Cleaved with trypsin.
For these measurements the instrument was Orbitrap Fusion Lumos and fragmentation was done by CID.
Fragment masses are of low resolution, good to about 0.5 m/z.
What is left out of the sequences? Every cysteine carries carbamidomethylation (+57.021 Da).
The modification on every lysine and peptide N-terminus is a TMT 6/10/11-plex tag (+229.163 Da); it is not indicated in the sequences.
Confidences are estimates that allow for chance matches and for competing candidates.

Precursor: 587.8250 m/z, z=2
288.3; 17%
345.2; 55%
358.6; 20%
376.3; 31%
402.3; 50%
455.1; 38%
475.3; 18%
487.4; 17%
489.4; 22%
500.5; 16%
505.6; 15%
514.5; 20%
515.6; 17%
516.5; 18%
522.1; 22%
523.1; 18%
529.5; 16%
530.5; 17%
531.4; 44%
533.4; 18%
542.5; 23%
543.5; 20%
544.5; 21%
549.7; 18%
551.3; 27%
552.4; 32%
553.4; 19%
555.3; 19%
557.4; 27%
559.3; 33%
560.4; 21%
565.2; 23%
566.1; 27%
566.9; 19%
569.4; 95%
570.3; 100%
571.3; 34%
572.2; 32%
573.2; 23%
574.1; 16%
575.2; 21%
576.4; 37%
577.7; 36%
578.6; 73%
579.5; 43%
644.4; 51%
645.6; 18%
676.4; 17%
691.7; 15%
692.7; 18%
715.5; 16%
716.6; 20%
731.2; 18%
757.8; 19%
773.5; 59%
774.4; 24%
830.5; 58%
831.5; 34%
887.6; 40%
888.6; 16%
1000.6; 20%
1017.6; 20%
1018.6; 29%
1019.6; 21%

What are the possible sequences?
DWLENLR - 0.99

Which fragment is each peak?
288.3 [y2] | 402.3 [y3] | 830.5 [y6] | 345.2 [b1] | 773.5 [b4] | 887.6 [b5] | 1000.6 [b6] | 531.4 [y4 or b2] | 644.4 [y5 or b3] | 578.6 [precursor-H2O++] | 774.4 [b4 isotope] | 831.5 [y6 isotope] | 888.6 [b5 isotope]

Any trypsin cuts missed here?
No, none.

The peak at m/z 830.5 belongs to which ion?
The ion observed at m/z 830.5 is y6. It represents the last 6 residues (WLENLR), charge 1+.